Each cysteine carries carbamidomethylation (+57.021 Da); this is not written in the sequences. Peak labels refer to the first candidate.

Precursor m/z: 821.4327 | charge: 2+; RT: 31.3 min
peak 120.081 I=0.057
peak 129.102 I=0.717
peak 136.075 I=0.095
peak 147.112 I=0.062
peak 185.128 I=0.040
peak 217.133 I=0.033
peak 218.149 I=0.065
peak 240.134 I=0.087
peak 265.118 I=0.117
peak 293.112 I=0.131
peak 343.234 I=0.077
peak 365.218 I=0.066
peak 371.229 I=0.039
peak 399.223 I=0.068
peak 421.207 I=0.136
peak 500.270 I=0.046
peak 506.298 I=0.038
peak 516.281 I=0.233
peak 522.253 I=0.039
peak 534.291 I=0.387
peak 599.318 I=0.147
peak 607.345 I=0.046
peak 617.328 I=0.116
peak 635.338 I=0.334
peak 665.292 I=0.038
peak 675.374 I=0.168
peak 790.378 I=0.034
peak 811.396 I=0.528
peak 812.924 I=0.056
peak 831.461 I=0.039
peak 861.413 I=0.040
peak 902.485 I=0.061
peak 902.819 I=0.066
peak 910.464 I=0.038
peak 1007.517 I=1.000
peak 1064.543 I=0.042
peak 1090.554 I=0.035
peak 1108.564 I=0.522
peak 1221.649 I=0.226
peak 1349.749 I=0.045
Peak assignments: y1 +K (147.112), y2 +A (218.149), y3 +F (365.218), y5 +SF (599.318), y7 +PD (811.396), y8 +V (910.464), y9 +P (1007.517), y10 +T (1108.564), y11 +L (1221.649), y12 +K (1349.749), y12++ (675.374), b2 +YE (293.112), b3 +K (421.207), b4 +L (534.291), b5 +T (635.338), b7 +PV (831.461), y1-H2O (129.102), y10-H2O (1090.554), b4-H2O (516.281), b5-H2O (617.328), a2 (265.118), a4 (506.298), a5 (607.345), KLT internal (343.234), EKL internal (371.229), PDSFFA internal (665.292), Imm-F (120.081), Imm-Y (136.075)
Top candidate: YEKLTPVPDSFFAK
Est. probability: 0.99
Modifications: none
Precursor error: +3.6 ppm
Bonds covered: 10 of 13
Protein: Pre-mRNA-processing factor 6 (PRPF6, O94906)
Organism: Homo sapiens

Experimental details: In terms of species, the sample is from Homo sapiens. Sample details: strain: HEK293T; material: cells. The peptides result from digestion with trypsin. Frag. method: HCD.